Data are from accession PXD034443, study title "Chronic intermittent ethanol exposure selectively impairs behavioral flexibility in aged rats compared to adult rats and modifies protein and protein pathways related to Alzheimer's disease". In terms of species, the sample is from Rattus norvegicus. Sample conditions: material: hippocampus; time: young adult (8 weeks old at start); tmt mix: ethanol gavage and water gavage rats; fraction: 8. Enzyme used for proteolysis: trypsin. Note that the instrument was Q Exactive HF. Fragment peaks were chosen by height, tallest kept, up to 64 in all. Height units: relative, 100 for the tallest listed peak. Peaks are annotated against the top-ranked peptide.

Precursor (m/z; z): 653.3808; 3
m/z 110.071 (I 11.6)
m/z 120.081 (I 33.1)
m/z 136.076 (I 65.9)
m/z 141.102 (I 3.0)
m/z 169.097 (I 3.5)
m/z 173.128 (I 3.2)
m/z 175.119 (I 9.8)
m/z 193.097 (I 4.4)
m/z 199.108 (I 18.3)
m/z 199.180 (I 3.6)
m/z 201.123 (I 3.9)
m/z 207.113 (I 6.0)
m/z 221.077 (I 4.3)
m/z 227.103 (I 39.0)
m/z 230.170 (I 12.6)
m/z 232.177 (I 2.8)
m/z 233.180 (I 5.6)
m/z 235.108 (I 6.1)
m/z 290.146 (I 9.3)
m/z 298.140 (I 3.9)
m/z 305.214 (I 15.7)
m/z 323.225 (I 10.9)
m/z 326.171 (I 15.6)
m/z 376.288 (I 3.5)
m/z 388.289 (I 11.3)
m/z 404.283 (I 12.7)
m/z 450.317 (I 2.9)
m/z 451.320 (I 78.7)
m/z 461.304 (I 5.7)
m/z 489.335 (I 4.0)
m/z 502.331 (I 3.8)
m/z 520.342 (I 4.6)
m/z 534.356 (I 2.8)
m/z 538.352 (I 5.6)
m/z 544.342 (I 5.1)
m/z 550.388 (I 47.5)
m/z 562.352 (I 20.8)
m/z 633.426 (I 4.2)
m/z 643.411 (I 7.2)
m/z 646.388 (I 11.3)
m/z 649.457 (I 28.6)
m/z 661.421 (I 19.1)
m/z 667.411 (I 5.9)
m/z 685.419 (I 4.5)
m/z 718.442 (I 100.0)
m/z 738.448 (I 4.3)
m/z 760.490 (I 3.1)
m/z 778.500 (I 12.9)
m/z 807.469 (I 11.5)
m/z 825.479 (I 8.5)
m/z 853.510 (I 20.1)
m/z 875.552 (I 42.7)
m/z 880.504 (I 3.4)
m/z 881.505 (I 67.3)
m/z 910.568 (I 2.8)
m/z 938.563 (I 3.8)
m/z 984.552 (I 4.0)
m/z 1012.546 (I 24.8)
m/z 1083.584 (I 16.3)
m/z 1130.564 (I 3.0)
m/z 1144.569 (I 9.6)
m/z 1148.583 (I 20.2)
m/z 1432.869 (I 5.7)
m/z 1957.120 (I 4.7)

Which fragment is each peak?
y1 +K(tmtpro) (451.32), y2 +V (550.39), y3 +V (649.46), y4 +E (778.50), y5 +P (875.55), b1 +(tmtpro)-V (404.28), b2 +G (461.30), b3 +T (562.35), b4 +V (661.42), b5 +G (718.44), b6 +Y (881.51), b7 +M (1012.55), b8 +A (1083.58), y4-18 (760.49), b3-18 (544.34), b4-18 (643.41), a1 (376.29), a3 (534.36), a4 (633.43), a6 (853.51), a7 (984.55), internal AP-28 (141.10), internal AP (169.10), internal TV-28 (173.13), internal PE-28 (199.11), internal TV (201.12), internal PE (227.10), internal APE (298.14), internal PEV (326.17), imm. Y (136.08), whole tag (305.21)

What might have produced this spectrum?
(tmtpro)-VGTVGYMAPEVVK(tmtpro)
Confidence in the match: 0.99